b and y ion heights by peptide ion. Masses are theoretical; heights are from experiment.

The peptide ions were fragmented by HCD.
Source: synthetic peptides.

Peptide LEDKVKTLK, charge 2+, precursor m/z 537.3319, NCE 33
#1 147.113; 670 "y(1)"
#2 243.134; 450 "b(2)"
#3 260.197; 210 "y(2)"
#4 358.161; 180 "b(3)"
#5 358.755; 150 "y(6)^2+"
#6 361.245; 280 "y(3)"
#7 416.269; 530 "y(7)^2+"
#8 464.279; 30 "b(8)^2+"
#9 480.790; 340 "y(8)^2+"
#10 486.256; 110 "b(4)"
#11 489.340; 390 "y(4)"
#12 585.324; 310 "b(5)"
#13 588.408; 500 "y(5)"
#14 713.419; 70 "b(6)"
#15 716.503; 300 "y(6)"
#16 814.467; 250 "b(7)"
#17 831.530; 1000 "y(7)"
#18 927.551; 140 "b(8)"
#19 960.572; 330 "y(8)"

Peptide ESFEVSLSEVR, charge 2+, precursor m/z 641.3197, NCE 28
#1 175.119; 40 "y(1)"
#2 217.082; 50 "b(2)"
#3 274.187; 70 "y(2)"
#4 364.150; 80 "b(3)"
#5 403.230; 40 "y(3)"
#6 490.262; 230 "y(4)"
#7 493.193; 120 "b(4)"
#8 533.282; 40 "y(9)^2+"
#9 592.261; 30 "b(5)"
#10 603.346; 170 "y(5)"
#11 690.378; 1000 "y(6)"
#12 789.446; 480 "y(7)"
#13 918.489; 240 "y(8)"
#14 1065.557; 100 "y(9)"
#15 1152.589; 10 "y(10)"

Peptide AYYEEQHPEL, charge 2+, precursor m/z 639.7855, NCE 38
#1 132.102; 40 "y(1)"
#2 235.108; 570 "b(2)"
#3 261.145; 80 "y(2)"
#4 358.197; 1000 "y(3)"
#5 398.171; 50 "b(3)"
#6 495.256; 400 "y(4)"
#7 623.315; 70 "y(5)"
#8 752.357; 220 "y(6)"
#9 784.315; 40 "b(6)"
#10 881.400; 340 "y(7)"
#11 1044.463; 300 "y(8)"

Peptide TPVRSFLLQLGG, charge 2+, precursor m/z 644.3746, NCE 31
#1 133.061; 140 "y(2)"
#2 199.108; 40 "b(2)"
#3 246.145; 360 "y(3)"
#4 298.176; 20 "b(3)"
#5 344.692; 20 "b(6)^2+"
#6 374.203; 90 "y(4)"
#7 401.235; 170 "b(7)^2+"
#8 454.277; 60 "b(4)"
#9 457.777; 290 "b(8)^2+"
#10 487.287; 40 "y(5)"
#11 521.806; 670 "b(9)^2+"
#12 541.309; 30 "b(5)"
#13 578.348; 120 "b(10)^2+"
#14 688.378; 120 "b(6)"
#15 801.462; 560 "b(7)"
#16 914.546; 710 "b(8)"
#17 990.573; 20 "y(9)"
#18 1042.604; 1000 "b(9)"
#19 1089.641; 30 "y(10)"
#20 1155.688; 30 "b(10)"

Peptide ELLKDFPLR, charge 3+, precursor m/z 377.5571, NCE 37
#1 175.119; 760 "y(1)"
#2 193.132; 190 "y(3)^2+"
#3 243.134; 20 "b(2)"
#4 288.203; 630 "y(2)"
#5 385.256; 1000 "y(3)"
#6 388.227; 30 "y(6)^2+"
#7 532.324; 380 "y(4)"
#8 647.351; 250 "y(5)"
#9 775.446; 40 "y(6)"

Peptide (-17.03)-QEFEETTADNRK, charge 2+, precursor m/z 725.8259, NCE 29
#1 147.113; 50 "y(1)"
#2 241.082; 90 "b(2)"
#3 303.214; 50 "y(2)"
#4 352.688; 30 "y(6)^2+"
#5 388.150; 640 "b(3)"
#6 403.212; 130 "y(7)^2+"
#7 417.257; 590 "y(3)"
#8 467.733; 170 "y(8)^2+"
#9 517.193; 390 "b(4)"
#10 532.284; 410 "y(4)"
#11 603.321; 500 "y(5)"
#12 605.789; 270 "y(10)^2+"
#13 646.235; 130 "b(5)"
#14 670.310; 20 "y(11)^2+"
#15 704.369; 820 "y(6)"
#16 747.283; 110 "b(6)"
#17 805.416; 1000 "y(7)"
#18 934.459; 540 "y(8)"
#19 1063.501; 170 "y(9)"
#20 1304.539; 40 "b(11)"